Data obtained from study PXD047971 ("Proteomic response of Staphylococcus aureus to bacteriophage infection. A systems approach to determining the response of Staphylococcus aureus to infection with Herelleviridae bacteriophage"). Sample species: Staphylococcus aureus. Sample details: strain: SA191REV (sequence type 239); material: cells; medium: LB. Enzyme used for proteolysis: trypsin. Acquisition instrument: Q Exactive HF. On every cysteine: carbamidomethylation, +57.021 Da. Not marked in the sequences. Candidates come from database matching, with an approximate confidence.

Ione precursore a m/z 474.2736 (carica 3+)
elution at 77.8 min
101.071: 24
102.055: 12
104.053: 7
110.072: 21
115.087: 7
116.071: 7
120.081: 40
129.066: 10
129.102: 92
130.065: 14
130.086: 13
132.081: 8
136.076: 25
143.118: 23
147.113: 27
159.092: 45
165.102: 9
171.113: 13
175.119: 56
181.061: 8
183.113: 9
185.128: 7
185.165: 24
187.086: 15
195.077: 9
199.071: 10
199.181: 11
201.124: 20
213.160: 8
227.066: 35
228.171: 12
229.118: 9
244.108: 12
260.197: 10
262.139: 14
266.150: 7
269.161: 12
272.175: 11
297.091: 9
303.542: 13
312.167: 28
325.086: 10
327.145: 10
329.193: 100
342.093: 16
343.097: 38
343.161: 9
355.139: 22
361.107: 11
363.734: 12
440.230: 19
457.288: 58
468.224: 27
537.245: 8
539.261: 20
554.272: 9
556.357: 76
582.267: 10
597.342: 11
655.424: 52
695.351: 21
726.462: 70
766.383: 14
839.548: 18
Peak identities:
  175.119 y1 +R
  329.193 y3 +PG
  165.102 y3++
  457.288 y4 +K
  556.357 y5 +V
  655.424 y6 +V
  726.462 y7 +A
  363.734 y7++
  839.548 y8 +I
  597.342 y11++ +E[-18.0106]GW
  129.066 b2 +GA
  582.267 b6
  695.351 b7 +I
  766.383 b8 +A
  312.167 y3-NH3
  101.071 a2
  554.272 a6
  143.118 int AV-CO
  171.113 int AV
  185.128 int IA
  228.171 int VK
  244.108 int GW
  355.139 int E[-18.0106]GW
  468.224 int E[-18.0106]GWI
  159.092 imm. W
Interpretation: GAVE[-18.0106]GWIAVVKPGR (probable)
Monoisotopic mass: 1419.7987 Da
Matched intensity: 53%
Bonds covered: 9 of 13
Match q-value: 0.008
Organism: Staphylococcus aureus